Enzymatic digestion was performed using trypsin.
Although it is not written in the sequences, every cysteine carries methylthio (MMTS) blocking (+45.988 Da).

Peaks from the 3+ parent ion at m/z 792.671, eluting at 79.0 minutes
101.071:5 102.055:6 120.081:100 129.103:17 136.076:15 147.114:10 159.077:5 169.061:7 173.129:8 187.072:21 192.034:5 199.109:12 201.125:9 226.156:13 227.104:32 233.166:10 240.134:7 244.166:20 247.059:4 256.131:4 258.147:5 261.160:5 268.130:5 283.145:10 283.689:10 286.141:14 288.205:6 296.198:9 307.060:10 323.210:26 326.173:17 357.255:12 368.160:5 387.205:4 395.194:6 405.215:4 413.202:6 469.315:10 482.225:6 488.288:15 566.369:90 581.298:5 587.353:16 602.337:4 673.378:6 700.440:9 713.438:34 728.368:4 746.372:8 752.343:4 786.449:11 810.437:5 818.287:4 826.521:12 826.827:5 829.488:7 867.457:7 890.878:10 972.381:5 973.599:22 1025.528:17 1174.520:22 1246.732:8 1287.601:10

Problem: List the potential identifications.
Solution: EGVFYGACSELCGTGHANMPIK 95%

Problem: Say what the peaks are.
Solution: 147.114 (y1 +K), 357.255 (y3 +PI), 488.288 (y4 +M), 602.337 (y5 +N), 673.378 (y6 +A), 810.437 (y7 +H), 867.457 (y8 +G), 1025.528 (y10 +GT), 1174.520 (y11 +C), 1287.601 (y12 +L), 752.343 (y14++ +SE), 826.827 (y15++ +C), 890.878 (y17++ +GA), 187.072 (b2 +EG), 286.141 (b3 +V), 129.103 (y1-H2O), 169.061 (b2-H2O), 268.130 (b3-H2O), 102.055 (a1), 159.077 (a2), 258.147 (a3), 368.160 (int FYG), 120.081 (imm(F)), 136.076 (imm(Y))

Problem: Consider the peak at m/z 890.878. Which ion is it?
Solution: Assignment for m/z 890.878: y17++, i.e. the last 17 residues (GACSELCGTGHANMPIK), charge 2+.

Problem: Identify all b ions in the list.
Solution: b2 and b3.

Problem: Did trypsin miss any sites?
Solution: No site was missed.

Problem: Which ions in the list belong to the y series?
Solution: y1, y3, y4, y5, y6, y7, y8, y10, y11, y12, y14, y15 and y17.